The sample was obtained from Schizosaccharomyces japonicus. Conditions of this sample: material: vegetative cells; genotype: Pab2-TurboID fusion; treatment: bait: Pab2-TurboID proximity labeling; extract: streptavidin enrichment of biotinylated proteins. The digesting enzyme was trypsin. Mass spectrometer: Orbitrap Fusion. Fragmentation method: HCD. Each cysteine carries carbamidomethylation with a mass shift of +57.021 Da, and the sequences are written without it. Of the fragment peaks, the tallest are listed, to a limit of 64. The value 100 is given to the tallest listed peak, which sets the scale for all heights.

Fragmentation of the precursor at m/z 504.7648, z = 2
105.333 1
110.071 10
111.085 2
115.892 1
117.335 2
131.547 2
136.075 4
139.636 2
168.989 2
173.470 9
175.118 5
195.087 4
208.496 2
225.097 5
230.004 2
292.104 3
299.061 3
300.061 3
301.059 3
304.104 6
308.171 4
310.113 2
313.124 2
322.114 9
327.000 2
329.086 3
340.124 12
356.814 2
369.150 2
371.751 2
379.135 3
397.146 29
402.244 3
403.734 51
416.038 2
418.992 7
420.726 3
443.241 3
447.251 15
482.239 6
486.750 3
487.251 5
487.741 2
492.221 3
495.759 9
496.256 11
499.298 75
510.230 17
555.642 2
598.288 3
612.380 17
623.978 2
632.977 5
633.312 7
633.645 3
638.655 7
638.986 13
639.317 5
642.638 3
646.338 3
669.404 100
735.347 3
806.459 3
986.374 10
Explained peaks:
  175.12 y1
  402.24 y3
  499.30 y4
  612.38 y5
  669.40 y6
  806.46 y7
  403.73 y7 2+
  447.25 y8 2+
  340.12 b3
  397.15 b4
  510.23 b5
  735.35 b7
  322.11 b3-H2O
  379.14 b4-H2O
  492.22 b5-H2O
  369.15 a4
  495.76 parent-H2O 2+
  496.26 parent-NH3 2+
  195.09 int. HG
  225.10 int. SH
  308.17 int. HGI
  110.07 immonium H
Ranked matches: {"DSHGIPQVR": 0.99}
Modified residues: none | Theoretical neutral mass: 1007.5148 Da | Precursor mass error: +0.2 ppm | Matched intensity: 72% | Bond coverage: 8 of 8 | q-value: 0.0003 | Protein match: 40S ribosomal protein S13 (rps13b, B6JZU2) | Residues: 56-64 | Species: Schizosaccharomyces japonicus | Precursor neutral mass: 1007.515 Da